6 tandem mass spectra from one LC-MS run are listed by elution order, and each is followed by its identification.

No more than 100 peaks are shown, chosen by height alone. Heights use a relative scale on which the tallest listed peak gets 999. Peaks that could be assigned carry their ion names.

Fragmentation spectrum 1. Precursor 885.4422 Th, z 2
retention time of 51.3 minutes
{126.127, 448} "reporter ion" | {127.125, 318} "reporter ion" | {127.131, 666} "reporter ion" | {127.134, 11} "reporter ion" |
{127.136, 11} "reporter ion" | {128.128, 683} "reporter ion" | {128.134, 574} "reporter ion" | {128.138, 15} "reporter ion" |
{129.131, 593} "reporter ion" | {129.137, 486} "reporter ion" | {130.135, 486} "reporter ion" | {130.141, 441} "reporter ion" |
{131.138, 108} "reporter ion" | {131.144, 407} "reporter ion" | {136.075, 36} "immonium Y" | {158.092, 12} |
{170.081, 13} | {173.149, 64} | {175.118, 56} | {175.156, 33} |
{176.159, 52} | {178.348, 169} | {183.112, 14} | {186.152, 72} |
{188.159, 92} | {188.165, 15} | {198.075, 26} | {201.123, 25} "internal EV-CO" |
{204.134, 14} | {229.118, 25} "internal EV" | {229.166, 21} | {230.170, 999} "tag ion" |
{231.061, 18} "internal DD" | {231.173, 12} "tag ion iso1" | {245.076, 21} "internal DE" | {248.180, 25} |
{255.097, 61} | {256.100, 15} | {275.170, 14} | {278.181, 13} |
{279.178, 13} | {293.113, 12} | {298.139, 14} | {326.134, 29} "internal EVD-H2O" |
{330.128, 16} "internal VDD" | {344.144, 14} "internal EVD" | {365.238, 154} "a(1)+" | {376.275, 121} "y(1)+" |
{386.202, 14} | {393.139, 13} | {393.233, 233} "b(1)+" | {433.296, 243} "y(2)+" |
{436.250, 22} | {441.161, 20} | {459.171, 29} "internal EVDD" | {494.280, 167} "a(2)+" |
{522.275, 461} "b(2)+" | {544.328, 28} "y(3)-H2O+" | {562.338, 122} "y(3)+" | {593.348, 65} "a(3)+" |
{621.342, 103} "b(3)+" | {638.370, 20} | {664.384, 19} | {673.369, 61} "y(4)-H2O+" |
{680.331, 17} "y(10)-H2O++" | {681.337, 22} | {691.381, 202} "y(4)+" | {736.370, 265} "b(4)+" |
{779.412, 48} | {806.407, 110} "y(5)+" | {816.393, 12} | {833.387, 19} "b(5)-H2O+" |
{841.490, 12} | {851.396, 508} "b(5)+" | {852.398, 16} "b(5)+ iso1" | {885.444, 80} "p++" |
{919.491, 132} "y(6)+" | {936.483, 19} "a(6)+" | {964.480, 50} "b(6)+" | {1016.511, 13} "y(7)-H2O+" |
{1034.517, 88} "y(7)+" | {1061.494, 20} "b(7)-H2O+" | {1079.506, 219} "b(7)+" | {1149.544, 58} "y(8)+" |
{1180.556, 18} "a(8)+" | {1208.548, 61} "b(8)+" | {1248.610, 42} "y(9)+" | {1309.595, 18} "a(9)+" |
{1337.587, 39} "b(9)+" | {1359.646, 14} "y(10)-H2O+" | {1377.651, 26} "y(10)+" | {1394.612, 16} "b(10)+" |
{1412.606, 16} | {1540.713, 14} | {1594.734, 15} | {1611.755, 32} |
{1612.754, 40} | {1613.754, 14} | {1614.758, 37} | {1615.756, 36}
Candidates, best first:
* (tmt)-YEVDDIDEEGK(tmt) [0.99]

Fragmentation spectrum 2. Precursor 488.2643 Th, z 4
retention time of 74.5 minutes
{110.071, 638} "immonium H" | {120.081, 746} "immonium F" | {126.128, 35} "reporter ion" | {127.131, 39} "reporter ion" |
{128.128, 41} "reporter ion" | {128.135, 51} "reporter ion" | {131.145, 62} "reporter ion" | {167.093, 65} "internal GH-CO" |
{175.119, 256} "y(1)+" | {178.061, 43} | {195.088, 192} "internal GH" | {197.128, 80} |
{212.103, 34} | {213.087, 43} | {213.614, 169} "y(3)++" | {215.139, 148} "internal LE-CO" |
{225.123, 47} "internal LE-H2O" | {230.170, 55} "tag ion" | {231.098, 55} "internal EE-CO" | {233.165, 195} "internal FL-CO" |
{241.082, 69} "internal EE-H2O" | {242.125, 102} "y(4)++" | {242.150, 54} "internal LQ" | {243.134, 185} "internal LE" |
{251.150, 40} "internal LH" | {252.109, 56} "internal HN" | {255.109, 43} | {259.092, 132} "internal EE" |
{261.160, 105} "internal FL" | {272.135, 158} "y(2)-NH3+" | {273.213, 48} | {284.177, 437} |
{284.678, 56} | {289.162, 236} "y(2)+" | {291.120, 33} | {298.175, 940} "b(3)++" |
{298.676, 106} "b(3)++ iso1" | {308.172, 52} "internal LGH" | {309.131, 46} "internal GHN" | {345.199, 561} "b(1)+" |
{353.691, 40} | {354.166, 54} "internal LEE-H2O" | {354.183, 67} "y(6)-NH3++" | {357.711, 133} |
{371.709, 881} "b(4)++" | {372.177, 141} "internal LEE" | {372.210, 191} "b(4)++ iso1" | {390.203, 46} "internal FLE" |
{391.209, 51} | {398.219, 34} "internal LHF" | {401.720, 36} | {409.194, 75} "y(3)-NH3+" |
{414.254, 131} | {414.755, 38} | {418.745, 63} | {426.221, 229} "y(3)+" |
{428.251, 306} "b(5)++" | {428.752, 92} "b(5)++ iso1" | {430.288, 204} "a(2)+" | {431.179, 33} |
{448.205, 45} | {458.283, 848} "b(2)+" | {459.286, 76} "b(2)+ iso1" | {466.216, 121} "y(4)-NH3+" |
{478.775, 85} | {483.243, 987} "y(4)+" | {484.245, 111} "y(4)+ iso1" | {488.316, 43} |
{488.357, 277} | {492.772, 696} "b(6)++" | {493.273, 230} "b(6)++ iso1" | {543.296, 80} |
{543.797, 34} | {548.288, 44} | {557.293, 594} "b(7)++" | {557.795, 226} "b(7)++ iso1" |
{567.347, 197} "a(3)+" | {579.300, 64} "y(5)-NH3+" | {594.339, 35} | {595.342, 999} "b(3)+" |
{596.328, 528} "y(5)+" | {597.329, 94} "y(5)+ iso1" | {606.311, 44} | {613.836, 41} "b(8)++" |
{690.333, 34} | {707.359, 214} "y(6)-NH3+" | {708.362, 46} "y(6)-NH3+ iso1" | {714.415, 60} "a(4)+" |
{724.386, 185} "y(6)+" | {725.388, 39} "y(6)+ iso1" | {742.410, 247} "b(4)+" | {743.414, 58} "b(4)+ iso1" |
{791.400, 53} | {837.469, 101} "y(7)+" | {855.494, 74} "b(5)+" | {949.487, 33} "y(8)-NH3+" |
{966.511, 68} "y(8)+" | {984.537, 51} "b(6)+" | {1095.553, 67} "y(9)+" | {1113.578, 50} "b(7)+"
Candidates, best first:
* (tmt)-DLHFLEELQLGHNR [0.99]

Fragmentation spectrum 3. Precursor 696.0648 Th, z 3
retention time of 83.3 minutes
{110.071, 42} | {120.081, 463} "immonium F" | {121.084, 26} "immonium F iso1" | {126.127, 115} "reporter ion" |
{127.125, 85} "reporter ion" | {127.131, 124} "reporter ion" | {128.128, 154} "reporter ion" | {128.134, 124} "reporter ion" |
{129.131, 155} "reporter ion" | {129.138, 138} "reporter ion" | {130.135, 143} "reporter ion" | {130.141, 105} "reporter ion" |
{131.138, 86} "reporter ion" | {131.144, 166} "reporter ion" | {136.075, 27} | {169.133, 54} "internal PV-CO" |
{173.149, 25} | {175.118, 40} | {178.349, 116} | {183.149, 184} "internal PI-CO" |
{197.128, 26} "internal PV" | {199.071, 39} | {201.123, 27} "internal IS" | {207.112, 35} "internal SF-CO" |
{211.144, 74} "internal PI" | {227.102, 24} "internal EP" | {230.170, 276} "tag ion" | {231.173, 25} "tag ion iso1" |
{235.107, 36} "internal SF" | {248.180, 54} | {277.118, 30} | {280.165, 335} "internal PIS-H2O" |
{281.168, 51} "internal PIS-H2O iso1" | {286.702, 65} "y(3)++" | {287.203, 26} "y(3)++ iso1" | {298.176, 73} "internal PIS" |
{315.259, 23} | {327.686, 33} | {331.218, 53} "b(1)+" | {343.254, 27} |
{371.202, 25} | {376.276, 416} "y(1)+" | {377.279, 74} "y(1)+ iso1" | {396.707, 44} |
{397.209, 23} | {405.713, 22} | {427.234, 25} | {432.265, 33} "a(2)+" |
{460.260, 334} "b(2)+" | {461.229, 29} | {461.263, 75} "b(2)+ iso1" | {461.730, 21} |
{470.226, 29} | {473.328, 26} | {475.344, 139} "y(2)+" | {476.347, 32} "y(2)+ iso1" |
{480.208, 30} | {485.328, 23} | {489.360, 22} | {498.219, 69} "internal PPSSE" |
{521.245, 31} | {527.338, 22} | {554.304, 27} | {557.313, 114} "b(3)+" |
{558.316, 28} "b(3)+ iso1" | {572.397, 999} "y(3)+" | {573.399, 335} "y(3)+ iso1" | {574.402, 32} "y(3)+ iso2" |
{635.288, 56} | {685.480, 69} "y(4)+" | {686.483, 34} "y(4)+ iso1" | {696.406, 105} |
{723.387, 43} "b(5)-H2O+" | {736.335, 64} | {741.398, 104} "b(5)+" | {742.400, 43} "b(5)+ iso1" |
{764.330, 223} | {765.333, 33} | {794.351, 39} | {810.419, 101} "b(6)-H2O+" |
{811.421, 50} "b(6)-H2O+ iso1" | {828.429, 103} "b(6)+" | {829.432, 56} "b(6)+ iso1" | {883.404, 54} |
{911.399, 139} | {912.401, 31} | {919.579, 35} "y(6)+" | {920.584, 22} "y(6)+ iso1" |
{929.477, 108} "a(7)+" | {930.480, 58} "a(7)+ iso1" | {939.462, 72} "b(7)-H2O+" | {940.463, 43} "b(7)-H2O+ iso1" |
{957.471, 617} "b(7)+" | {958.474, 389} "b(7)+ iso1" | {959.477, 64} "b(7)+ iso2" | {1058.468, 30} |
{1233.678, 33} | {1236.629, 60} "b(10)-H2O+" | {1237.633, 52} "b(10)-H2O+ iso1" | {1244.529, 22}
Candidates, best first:
* (tmt)-TEPPSSEPISFIPVK(tmt) [0.99]

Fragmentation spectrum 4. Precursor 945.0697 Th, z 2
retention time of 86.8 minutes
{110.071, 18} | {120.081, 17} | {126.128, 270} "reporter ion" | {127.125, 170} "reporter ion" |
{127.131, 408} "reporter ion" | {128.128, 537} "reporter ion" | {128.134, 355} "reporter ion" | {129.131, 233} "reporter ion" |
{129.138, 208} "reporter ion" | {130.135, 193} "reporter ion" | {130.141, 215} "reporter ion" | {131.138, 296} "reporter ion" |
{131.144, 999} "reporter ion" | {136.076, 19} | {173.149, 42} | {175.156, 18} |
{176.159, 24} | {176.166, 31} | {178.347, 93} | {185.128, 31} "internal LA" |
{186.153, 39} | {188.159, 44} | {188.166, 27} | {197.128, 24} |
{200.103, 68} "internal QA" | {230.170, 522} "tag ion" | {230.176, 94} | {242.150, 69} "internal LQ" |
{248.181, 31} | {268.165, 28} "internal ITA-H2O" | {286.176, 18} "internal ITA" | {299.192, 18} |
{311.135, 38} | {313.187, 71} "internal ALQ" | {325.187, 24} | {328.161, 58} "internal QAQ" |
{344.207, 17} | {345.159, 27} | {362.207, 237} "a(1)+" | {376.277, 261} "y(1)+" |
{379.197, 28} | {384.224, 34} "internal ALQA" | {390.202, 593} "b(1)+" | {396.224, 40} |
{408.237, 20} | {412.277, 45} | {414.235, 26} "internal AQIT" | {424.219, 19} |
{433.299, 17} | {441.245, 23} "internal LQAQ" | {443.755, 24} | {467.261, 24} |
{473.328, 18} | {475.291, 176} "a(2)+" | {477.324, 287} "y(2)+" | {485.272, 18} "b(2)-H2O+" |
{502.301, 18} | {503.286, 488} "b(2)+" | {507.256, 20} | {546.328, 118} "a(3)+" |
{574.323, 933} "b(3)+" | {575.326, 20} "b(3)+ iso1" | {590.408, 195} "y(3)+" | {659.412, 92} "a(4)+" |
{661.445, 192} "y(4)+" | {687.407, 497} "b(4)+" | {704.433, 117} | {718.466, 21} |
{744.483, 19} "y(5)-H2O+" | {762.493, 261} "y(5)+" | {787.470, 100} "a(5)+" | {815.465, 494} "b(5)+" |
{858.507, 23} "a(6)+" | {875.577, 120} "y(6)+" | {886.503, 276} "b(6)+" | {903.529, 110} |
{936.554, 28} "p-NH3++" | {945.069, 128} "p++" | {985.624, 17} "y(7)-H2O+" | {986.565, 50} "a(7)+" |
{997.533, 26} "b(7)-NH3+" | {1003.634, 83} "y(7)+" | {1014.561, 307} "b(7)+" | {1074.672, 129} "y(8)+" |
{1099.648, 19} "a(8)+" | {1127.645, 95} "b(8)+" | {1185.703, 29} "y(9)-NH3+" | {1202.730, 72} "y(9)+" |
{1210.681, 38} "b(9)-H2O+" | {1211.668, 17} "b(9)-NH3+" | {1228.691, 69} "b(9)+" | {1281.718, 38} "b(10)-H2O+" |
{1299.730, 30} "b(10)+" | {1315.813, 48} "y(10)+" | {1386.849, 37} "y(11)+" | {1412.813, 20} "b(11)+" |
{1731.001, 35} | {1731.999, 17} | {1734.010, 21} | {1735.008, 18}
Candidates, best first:
* (tmt)-C(cam)LALQAQITALTK(tmt) [0.99]

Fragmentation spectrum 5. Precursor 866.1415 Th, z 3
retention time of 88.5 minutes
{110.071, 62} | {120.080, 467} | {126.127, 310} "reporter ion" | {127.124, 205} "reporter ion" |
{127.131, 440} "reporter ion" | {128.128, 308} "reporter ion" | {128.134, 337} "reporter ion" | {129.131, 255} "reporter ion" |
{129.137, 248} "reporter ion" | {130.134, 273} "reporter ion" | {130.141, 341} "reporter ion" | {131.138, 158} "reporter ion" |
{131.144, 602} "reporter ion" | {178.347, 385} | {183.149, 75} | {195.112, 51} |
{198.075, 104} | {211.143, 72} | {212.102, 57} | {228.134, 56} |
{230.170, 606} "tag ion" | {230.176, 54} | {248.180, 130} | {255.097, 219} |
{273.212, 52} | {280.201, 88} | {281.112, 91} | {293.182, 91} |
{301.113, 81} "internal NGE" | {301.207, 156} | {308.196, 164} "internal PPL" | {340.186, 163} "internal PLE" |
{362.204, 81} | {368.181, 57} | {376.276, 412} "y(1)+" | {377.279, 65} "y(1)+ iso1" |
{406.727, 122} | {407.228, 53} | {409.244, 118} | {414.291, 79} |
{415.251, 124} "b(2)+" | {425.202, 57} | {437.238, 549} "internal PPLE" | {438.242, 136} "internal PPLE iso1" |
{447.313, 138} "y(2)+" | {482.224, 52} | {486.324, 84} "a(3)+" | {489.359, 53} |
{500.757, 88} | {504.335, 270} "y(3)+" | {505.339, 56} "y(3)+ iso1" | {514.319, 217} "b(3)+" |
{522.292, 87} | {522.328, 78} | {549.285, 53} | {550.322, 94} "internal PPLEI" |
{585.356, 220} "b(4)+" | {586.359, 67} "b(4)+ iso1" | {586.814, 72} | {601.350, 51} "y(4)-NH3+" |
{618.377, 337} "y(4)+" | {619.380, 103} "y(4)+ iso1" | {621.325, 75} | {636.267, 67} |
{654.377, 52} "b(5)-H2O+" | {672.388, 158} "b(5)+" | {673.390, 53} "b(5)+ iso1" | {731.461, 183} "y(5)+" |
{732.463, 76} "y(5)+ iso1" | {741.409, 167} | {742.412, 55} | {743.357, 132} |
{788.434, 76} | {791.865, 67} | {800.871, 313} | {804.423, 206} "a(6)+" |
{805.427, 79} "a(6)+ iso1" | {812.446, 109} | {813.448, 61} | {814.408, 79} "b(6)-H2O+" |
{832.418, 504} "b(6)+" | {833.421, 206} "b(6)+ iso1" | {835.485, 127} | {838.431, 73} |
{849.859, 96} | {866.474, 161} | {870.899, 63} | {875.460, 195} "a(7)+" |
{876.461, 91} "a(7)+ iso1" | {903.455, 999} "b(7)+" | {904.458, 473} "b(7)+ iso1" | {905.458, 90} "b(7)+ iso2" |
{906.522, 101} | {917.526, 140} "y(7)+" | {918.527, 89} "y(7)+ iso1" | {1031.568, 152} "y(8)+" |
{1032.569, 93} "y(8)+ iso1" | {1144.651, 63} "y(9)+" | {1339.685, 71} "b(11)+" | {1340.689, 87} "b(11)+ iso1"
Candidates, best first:
* (tmt)-GQVASC(cam)APPLEILNGEINGAK(tmt) [0.99]

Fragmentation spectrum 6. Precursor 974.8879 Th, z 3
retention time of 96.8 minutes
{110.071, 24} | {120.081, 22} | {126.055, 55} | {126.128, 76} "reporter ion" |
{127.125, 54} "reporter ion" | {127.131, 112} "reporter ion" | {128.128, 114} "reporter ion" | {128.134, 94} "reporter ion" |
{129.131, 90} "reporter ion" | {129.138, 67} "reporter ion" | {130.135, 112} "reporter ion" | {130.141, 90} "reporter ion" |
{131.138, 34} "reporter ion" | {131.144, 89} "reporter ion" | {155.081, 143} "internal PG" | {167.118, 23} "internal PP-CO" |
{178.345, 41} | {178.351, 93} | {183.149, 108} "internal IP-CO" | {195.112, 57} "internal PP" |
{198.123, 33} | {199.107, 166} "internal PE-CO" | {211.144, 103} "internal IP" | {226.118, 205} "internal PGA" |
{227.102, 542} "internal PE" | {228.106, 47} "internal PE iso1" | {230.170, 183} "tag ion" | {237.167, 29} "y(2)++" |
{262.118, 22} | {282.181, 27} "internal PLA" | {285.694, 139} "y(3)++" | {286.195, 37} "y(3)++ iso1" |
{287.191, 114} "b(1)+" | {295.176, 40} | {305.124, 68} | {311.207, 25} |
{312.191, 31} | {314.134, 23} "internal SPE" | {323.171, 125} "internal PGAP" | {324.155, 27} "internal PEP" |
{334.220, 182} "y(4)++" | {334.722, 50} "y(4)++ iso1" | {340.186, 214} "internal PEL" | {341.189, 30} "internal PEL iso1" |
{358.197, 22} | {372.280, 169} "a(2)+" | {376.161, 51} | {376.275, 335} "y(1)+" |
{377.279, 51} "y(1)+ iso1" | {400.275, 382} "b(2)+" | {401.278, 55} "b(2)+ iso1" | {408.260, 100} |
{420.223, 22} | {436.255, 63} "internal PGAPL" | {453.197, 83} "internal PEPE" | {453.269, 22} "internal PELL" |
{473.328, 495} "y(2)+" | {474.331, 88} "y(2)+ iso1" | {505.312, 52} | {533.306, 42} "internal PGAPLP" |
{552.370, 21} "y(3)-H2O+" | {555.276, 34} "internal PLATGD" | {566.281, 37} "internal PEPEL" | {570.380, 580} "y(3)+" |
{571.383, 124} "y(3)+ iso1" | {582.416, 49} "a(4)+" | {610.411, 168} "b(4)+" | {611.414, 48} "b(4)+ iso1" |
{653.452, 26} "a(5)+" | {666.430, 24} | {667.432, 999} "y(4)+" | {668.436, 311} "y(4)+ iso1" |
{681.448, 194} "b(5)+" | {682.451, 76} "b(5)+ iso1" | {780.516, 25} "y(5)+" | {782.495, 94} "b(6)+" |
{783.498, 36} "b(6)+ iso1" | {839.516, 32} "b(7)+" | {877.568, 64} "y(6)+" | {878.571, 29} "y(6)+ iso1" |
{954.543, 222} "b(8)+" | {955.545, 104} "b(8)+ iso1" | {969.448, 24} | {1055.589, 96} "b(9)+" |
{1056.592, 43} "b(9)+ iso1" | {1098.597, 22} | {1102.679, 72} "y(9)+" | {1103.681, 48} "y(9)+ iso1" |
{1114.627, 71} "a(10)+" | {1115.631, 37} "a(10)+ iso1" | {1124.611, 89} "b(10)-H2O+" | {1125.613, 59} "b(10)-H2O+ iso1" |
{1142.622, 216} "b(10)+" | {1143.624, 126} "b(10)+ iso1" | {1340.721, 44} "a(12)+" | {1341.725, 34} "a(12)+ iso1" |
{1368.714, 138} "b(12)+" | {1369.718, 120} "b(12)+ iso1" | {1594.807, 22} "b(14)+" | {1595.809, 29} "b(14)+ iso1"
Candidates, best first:
* (tmt)-GIPLATGDTSPEPELLPGAPLPPPK(tmt) [0.99]

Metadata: Species listed for the study: Homo sapiens and Mus musculus. Conditions of this sample: material: patient-derived xenograft tumor; clinical group: ER-positive breast cancer; fraction: 04. Peptides were produced with trypsin as the protease. The fragmentation method was HCD, and the measurements were made on LTQ Orbitrap.